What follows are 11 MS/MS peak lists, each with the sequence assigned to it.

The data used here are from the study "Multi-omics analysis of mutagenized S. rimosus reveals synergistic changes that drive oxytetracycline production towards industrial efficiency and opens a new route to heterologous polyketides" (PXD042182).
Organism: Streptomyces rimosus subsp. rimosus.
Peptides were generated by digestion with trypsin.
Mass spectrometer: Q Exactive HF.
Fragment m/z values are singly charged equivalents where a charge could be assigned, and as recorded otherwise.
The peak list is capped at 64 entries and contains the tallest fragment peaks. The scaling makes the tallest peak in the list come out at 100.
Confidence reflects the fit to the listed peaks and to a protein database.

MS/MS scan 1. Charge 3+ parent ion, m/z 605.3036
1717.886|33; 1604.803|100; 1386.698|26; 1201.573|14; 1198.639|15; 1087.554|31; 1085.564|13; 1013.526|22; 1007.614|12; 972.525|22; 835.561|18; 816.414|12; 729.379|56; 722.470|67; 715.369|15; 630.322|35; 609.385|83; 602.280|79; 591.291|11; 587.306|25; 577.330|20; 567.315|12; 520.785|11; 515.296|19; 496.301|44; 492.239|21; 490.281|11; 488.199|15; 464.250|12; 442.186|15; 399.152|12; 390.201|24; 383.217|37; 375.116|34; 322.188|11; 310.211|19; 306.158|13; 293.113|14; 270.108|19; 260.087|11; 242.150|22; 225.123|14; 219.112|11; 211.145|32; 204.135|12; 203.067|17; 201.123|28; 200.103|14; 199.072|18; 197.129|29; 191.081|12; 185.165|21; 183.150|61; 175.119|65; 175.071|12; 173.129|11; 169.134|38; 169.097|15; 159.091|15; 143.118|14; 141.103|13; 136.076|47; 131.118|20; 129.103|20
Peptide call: LQPGDTAPAFTLPDADGK (prob. 0.90)
Backbone bonds with an ion: 6 of 17
From protein: thioredoxin-dependent peroxiredoxin (bcp2, A0ABY3Z5G8)
Order not shown by the fragments: L1-Q2, P3-F10, P13-D14, A15-D16, G17-K18
Assignments:
129.103: y1-18
204.135: y2
225.123: b2-17
242.150: b2
390.201: y4
488.199: y5-17
602.280: y6
715.369: y7
816.414: y8

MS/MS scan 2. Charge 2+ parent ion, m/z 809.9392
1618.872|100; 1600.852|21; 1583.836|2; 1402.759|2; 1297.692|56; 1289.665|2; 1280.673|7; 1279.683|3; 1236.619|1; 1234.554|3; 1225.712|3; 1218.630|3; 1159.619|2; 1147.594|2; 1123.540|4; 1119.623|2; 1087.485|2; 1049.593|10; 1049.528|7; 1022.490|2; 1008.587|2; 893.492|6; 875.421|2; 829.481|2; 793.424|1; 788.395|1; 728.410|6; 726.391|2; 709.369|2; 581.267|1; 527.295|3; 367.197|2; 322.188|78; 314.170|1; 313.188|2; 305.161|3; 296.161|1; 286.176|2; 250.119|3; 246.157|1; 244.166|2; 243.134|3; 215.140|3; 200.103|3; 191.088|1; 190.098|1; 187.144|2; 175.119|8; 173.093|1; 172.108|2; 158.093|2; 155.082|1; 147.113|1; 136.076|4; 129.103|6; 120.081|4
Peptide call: QALAADRPFVIDFR (prob. 0.90)
Backbone bonds with an ion: 6 of 13
From protein: Thiamine pyrophosphate-containing protein YdaP (ydaP, A0ABY3YWH3)
Order not shown by the fragments: Q1-A2, A4-D6, P8-D12
Assignments:
120.081: imm F
158.093: y1-17
172.108: a2
175.119: y1
200.103: b2
296.161: b3-17
305.161: y2-17
313.188: b3
322.188: y2
367.197: b4-17
709.369: b7-17
726.391: b7
893.492: y7
1049.593: y8
1147.594: y9-17
1218.630: y10-17
1279.683: b12-18
1280.673: b12-17
1289.665: y11-17
1297.692: b12
1402.759: y12-17
1618.872: precursor

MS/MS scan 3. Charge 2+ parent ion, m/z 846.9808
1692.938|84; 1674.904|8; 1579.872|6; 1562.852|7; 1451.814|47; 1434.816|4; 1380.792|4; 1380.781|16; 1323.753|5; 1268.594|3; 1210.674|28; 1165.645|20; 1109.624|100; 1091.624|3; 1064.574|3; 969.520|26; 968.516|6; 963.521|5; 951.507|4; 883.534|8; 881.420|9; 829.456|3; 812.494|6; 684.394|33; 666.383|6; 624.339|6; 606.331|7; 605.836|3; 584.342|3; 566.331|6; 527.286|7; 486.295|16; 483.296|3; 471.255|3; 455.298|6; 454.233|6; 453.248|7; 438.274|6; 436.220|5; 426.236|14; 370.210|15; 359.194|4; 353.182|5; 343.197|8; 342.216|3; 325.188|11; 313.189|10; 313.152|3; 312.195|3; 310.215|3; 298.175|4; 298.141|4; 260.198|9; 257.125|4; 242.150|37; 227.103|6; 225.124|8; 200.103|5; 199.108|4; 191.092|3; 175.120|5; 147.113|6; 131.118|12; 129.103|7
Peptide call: IQAGLTPEAKPTPELK (prob. 0.99)
Backbone bonds with an ion: 12 of 15
From protein: Lysine--tRNA ligase (lysS, A0ABY3Z3N2)
Order not shown by the fragments: P7-E8, P11-T12, P13-E14
Assignments:
129.103: y1-18
147.113: y1
199.108: internal-TP
200.103: internal-QA
225.124: b2-17
227.103: internal-PE
242.150: b2
257.125: internal-QAG
260.198: y2
298.141: internal-PEA
312.195: internal-LTP
313.189: b3
342.216: a4
343.197: internal-AGLT
353.182: b4-17
370.210: b4
426.236: internal-PEAK
455.298: a5
483.296: b5
486.295: y4
566.331: b6-18
584.342: b6
605.836: y11^2+
624.339: internal-PEAKPT
666.383: y6-18
684.394: y6
812.494: y7
883.534: y8
1091.624: y10-18
1109.624: y10
1210.674: y11
1323.753: y12
1380.781: y13
1451.814: y14
1562.852: y15-17
1579.872: y15

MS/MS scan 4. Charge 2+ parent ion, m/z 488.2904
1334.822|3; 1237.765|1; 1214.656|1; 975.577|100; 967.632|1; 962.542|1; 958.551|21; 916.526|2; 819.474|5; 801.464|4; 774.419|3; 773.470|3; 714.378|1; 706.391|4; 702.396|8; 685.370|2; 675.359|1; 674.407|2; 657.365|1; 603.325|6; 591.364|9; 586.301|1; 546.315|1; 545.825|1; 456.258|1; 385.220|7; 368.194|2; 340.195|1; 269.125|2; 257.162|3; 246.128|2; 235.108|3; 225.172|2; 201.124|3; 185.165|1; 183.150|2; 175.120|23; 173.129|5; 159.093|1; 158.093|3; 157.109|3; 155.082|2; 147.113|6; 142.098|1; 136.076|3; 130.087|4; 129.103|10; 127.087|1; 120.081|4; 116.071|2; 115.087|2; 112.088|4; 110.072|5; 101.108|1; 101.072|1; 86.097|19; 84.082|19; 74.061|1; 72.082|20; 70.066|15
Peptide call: RLDAFVVR (prob. 0.99)
Backbone bonds with an ion: 7 of 7
From protein: Orotate phosphoribosyltransferase (pyrE, A0ABY3Z2V2)
Order not shown by the fragments: none
Assignments:
72.082: imm V
86.097: imm L/I
112.088: imm R-17
120.081: imm F
157.109: y1-18
158.093: y1-17
175.120: y1
257.162: y2-17
368.194: b3-17
385.220: b3
456.258: b4
586.301: b5-17
591.364: y5
603.325: b5
685.370: b6-17
702.396: b6
706.391: y6
773.470: a7
801.464: b7
819.474: y7
975.577: precursor

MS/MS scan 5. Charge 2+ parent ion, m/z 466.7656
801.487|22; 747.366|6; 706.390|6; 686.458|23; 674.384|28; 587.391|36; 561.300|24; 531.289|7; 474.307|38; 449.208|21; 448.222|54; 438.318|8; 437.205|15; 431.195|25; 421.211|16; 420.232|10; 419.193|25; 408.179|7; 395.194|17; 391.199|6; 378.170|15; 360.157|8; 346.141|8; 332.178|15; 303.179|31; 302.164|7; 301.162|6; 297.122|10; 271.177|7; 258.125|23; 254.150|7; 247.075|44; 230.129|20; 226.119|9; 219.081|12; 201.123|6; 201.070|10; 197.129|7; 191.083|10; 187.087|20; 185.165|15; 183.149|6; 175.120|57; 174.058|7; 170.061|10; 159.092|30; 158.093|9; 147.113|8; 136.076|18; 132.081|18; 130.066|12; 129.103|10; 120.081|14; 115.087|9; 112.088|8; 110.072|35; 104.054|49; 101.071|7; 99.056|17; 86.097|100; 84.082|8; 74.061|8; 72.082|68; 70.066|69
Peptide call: MDVISVIR (prob. 0.99)
Backbone bonds with an ion: 5 of 7
From protein: Pyrimidine-nucleoside phosphorylase (pdp, A0ABY3YZG9)
Order not shown by the fragments: S5-I7
Assignments:
72.082: imm V
86.097: imm L/I
104.054: imm M
112.088: imm R-17
158.093: y1-17
175.120: y1
219.081: a2
247.075: b2
271.177: y2-17
346.141: b3
474.307: y4
587.391: y5
686.458: y6
801.487: y7

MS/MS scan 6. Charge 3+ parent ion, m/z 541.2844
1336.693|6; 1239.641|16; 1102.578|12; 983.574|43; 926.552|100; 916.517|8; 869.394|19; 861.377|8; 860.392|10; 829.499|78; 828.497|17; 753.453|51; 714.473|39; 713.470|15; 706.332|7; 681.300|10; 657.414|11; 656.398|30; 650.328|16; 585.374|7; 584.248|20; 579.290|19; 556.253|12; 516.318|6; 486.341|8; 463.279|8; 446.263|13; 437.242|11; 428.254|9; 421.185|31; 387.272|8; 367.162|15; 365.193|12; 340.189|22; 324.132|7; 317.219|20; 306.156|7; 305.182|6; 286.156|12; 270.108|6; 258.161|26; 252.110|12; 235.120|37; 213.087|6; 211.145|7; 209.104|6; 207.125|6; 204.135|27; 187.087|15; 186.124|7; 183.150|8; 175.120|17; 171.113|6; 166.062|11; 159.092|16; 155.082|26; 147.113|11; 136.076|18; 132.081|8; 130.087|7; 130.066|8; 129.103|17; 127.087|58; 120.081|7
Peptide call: VWPHADYPPIEIGK (prob. 0.99)
Backbone bonds with an ion: 10 of 13
From protein: Catalase (bca2, A0ABY3YYN6)
Order not shown by the fragments: V1-W2, A5-D6, P9-I10
Assignments:
129.103: y1-18
130.087: y1-17
136.076: imm Y
147.113: y1
159.092: imm W
186.124: y2-18
204.135: y2
258.161: a2
286.156: b2
306.156: internal-PHA
317.219: y3
324.132: internal-HAD
340.189: internal-PIE
421.185: internal-PHAD
428.254: y4-18
437.242: internal-PPIE
446.263: y4
584.248: internal-PHADY
656.398: y6
681.300: internal-PHADYP
706.332: b6
753.453: y7
869.394: b7
916.517: y8
1102.578: y10
1239.641: y11
1336.693: y12

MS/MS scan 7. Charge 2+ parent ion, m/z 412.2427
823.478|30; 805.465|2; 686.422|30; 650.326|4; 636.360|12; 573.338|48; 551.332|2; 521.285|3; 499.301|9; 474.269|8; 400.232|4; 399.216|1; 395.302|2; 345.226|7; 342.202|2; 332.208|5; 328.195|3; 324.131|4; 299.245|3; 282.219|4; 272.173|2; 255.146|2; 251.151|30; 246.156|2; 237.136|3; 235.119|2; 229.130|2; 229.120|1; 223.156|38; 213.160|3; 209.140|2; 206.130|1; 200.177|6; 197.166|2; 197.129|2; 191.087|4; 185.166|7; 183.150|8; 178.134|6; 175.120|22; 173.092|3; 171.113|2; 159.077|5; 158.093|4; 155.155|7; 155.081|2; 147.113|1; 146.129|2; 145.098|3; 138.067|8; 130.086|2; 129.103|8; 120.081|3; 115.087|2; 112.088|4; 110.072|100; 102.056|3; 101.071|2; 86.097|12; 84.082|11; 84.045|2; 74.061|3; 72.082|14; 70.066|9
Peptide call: HLVEVAR (prob. 0.99)
Backbone bonds with an ion: 6 of 6
From protein: Beta-hexosaminidase (exo I1, A0ABY3YZZ6)
Order not shown by the fragments: none
Assignments:
72.082: imm V
84.045: imm E-18
86.097: imm L/I
102.056: imm E
110.072: imm H
112.088: imm R-17
158.093: y1-17
171.113: internal-VA
175.120: y1
185.166: internal-LV-28
213.160: internal-LV
223.156: a2
229.120: internal-VE
229.130: y2-17
246.156: y2
251.151: b2
332.208: b3-18
342.202: internal-LVE
345.226: y3
474.269: y4
573.338: y5
686.422: y6
823.478: precursor

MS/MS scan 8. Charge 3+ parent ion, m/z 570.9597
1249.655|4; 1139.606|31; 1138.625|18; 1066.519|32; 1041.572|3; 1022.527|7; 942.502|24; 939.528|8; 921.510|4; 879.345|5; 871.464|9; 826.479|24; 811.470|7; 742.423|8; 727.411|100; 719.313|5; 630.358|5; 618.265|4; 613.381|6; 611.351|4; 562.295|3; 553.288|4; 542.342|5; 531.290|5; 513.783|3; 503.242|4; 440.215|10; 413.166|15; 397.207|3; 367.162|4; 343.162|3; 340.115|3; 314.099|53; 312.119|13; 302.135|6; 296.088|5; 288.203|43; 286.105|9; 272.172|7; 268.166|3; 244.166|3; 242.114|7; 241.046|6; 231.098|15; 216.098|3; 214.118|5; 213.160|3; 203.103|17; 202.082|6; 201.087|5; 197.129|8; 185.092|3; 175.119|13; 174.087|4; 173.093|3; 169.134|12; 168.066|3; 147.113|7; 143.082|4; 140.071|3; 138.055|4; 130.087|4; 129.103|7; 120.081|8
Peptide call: TEAAAEPVAEEAAAKPR (prob. 0.99)
Backbone bonds with an ion: 11 of 16
From protein: RNA helicase (cshA, A0ABY3Z3Z7)
Order not shown by the fragments: T1-E2, A4-E6, A13-K15
Assignments:
175.119: y1
203.103: a2
214.118: internal-AAA
231.098: b2
268.166: internal-PVA
272.172: y2
302.135: b3
343.162: internal-EAAA
397.207: internal-AEPV
542.342: y5
613.381: y6
742.423: y7
871.464: y8
942.502: y9
1041.572: y10
1138.625: y11
1249.655: y12-18

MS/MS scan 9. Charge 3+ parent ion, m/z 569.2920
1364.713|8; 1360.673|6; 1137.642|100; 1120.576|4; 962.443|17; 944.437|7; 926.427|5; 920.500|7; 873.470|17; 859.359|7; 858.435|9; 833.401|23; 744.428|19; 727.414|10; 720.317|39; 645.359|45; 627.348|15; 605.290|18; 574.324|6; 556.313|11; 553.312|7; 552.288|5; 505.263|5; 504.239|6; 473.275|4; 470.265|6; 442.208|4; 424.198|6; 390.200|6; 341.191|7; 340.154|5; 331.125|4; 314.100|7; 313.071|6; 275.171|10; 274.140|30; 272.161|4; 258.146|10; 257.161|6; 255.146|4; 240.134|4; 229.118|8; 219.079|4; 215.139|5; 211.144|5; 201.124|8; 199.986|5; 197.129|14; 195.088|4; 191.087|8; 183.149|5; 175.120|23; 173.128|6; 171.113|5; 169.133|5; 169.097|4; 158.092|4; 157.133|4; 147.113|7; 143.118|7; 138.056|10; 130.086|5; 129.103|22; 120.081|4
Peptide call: KSGTVTAVELDTNDQK (prob. 0.99)
Backbone bonds with an ion: 11 of 15
From protein: Peptidase propeptide and YPEB domain protein (SRIMR7_08755, A0ABY3YWB7)
Order not shown by the fragments: K1-V5
Assignments:
129.103: y1-18
130.086: y1-17
147.113: y1
255.146: b3-18
257.161: y2-18
258.146: y2-17
272.161: internal-VTA
275.171: y2
331.125: internal-DTN
390.200: y3
473.275: b5
504.239: y4
556.313: b6-18
574.324: b6
605.290: y5
627.348: b7-18
645.359: b7
720.317: y6
744.428: b8
833.401: y7
873.470: b9
944.437: y8-18
962.443: y8

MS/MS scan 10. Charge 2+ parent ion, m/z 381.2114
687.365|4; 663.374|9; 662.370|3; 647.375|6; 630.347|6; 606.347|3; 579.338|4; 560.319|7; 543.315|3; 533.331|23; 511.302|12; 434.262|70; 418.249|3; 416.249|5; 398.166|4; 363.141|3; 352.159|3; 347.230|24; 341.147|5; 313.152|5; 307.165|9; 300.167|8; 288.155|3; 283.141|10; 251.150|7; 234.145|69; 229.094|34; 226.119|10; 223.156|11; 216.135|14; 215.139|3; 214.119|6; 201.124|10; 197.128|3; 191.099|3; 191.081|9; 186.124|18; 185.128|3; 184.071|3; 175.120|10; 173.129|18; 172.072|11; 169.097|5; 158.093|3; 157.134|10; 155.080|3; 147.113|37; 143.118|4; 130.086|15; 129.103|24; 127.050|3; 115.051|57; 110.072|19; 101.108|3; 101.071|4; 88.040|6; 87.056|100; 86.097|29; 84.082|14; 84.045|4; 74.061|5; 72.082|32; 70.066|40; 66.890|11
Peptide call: GGNVSLSK (prob. 0.99)
Backbone bonds with an ion: 6 of 7
Order not shown by the fragments: none
Assignments:
72.082: imm V
84.082: imm K-17
86.097: imm L/I
87.056: a2
101.108: imm K
115.051: b2
129.103: y1-18
130.086: y1-17
147.113: y1
172.072: internal-GN
173.129: internal-SL-28
186.124: internal-NV-28
201.124: internal-SL
214.119: internal-NV
216.135: y2-18
229.094: b3
234.145: y2
288.155: internal-SLS
347.230: y3
398.166: b5-17
416.249: y4-18
434.262: y4
533.331: y5
630.347: y6-17
647.375: y6
687.365: y7-17

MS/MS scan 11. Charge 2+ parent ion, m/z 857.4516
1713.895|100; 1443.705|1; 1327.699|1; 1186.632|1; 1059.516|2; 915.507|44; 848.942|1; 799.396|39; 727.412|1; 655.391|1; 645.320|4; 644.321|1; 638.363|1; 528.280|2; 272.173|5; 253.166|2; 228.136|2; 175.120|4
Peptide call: LREEGVDPYPVGVQR (prob. 0.90)
Backbone bonds with an ion: 4 of 14
From protein: Lysine--tRNA ligase (lysX1, A0ABY3YUJ0)
Order not shown by the fragments: L1-E4, G5-D7, P8-Y9, P10-Q14
Assignments:
175.120: y1
228.136: internal-VQ
253.166: b2-17
528.280: b4
638.363: y6-17
655.391: y6
799.396: b7
848.942: precursor-17^2+
915.507: y8
1059.516: b9
1186.632: y11
1713.895: precursor